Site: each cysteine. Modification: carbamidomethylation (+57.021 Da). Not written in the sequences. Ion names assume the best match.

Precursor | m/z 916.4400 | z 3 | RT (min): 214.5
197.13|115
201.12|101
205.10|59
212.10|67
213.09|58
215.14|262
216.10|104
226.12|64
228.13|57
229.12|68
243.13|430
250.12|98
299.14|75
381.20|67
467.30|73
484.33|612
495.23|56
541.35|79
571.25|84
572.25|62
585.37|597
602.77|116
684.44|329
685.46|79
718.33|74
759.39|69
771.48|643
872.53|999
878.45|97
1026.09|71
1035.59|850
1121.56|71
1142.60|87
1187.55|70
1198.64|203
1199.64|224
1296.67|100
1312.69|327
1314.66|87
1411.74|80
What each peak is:
484.33: y(4)
585.37: y(5)
684.44: y(6)
771.48: y(7)
872.53: y(8)
1035.59: y(9)
1198.64: y(10)
1312.69: y(11)
243.13: b(2)
467.30: y(4)-NH3
571.25: b(5)-H2O
572.25: b(5)-NH3
215.14: a(2)
197.13: PV internal
201.12: VT internal
216.10: NT internal
1199.64: y(10)+i
Top hit: IEMNTEEAANTMVNYYTSVTPVLR selected as M+1, 0.80; IEMNTEEAAN[Deamidated]TMVNYYTSVTPVLR, 0.05
The 1 Da shift has two readings: isotope or deamidation.
Source protein: Polypyrimidine tract-binding protein 1 (PTBP1, P26599); Species: Homo sapiens; Neutral mass: 2746.298 Da (M+1 peak)

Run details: Origin (species): Homo sapiens. The sample: material: colon mucosa biopsy (sigmoid); clinical group: ulcerative colitis (non-inflamed tissue); method: nanoLC C18, Q Exactive Plus, positive DDA, label-free. Spectra were acquired by HCD fragmentation.